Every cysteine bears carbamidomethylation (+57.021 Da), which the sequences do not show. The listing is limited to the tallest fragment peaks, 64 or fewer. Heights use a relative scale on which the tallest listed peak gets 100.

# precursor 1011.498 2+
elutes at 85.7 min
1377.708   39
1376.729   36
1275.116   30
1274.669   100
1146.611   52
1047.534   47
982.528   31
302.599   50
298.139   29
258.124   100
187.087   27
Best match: AWVDEFGAVSDKSGLGVER
Match probability: 0.60
Neutral mass: 2020.981 Da
Assignments: 1047.534 = y10 | 1146.611 = y11 +V | 1274.669 = y13 +GA | 258.124 = b2 +AW

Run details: The sample was sourced from Microbacterium sp. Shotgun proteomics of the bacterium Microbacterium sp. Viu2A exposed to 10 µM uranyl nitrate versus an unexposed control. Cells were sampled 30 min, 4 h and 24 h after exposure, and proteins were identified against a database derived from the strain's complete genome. Conditions of this sample: strain: Viu2A. Protease used: trypsin. The experiment used Q Exactive HF as its mass spectrometer.